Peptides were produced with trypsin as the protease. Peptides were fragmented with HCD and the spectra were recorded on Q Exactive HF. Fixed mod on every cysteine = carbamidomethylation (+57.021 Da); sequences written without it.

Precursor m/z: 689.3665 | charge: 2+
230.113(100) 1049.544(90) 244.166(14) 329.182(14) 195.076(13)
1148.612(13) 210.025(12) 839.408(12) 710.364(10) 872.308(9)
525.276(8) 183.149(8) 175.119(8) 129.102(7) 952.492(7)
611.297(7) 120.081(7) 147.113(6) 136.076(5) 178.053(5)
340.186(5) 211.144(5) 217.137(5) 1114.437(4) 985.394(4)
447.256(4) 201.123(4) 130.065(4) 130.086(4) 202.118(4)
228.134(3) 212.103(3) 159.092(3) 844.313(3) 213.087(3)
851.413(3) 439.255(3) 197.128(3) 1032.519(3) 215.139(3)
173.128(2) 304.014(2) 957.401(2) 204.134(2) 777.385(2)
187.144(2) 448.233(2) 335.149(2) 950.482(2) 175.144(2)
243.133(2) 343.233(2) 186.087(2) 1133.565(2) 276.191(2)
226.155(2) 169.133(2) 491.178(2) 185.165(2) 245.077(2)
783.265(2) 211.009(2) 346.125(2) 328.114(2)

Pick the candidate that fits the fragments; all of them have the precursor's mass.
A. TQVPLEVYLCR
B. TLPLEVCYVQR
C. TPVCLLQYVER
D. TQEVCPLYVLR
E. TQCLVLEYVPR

A

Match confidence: 0.99
Ions assigned:
b2+: 230.113
y8+: 1049.544
b3+: 329.182
y9+: 1148.612
y6+: 839.408
y5+: 710.364
y8++: 525.276
internal PL-CO: 183.149
y1+: 175.119
y7+: 952.492
y4+: 611.297
immonium Y: 136.076
internal PLE: 340.186
internal PL: 211.144
a2+: 202.118
internal QV: 228.134
b2-H2O+: 212.103
b2-NH3+: 213.087
internal VPLE: 439.255
internal VP: 197.128
y8-NH3+: 1032.519
internal LE-CO: 215.139
y3+: 448.233
y2+: 335.149
internal LE: 243.133
internal VP-CO: 169.133